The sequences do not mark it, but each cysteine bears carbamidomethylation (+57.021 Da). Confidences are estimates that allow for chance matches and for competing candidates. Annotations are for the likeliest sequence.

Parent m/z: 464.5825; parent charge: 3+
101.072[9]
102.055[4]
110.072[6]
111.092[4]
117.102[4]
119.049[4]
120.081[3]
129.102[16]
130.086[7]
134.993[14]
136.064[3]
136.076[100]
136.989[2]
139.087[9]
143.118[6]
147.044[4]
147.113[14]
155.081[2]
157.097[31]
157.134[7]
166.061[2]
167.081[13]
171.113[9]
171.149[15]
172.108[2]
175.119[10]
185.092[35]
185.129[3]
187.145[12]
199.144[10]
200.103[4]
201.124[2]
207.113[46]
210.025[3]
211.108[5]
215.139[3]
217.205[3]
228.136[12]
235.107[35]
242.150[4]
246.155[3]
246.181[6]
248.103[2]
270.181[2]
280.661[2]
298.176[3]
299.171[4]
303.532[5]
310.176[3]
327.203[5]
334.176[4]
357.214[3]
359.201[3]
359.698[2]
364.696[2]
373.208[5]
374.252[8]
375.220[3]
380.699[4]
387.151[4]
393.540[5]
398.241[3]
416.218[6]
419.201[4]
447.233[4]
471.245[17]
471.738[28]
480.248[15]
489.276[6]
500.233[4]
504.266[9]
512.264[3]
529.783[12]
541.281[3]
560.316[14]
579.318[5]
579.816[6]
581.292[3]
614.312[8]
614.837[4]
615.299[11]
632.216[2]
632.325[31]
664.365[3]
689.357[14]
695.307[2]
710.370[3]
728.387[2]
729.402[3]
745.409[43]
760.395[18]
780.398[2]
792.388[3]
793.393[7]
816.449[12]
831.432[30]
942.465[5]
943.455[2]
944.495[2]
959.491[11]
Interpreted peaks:
- 175.119: y1
- 246.155: y2
- 374.252: y3
- 489.276: y4
- 560.316: y5
- 280.661: y5^2+
- 689.357: y6
- 760.395: y7
- 380.699: y7^2+
- 831.432: y8
- 416.218: y8^2+
- 959.491: y9
- 480.248: y9^2+
- 529.783: y10^2+
- 579.318: y11^2+
- 614.837: y12^2+
- 235.107: b2
- 334.176: b3
- 942.465: y9-NH3
- 471.245: y9-H2O^2+
- 471.738: y9-NH3^2+
- 207.113: a2
- 143.118: internal AV-CO
- 171.113: internal AV
- 171.149: internal VV-CO
- 172.108: internal QA-CO
- 199.144: internal VV
- 200.103: internal QA
- 228.136: internal VQ
- 270.181: internal AVV
- 299.171: internal VQA
- 327.203: internal VVQ
- 387.151: internal AEAD
- 398.241: internal AVVQ
- 101.072: immonium Q
- 102.055: immonium E
- 136.076: immonium Y
- 579.816: y11^2+ iso1
Candidate: YAVVQAAEADKAR
Estimated confidence: 0.99
Mods: none
Elemental formula: C60H98N18O20
Theoretical neutral mass: 1390.7205 Da
Error: +3.7 ppm
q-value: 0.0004
From protein: Flotillin family protein (KB449_15910, A0ABT6TI35)
Precursor neutral mass: 1390.726 Da
Stretches of unproven order: none

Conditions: Source organism: Cohnella sp. Conditions of this sample: strain: 56 VKM B-36720; genome: JAZDQE000000000; material: culture supernatant (secretome); extract: in-gel tryptic digest. The digesting enzyme was trypsin. How were the spectra acquired? On Q Exactive HF, using HCD.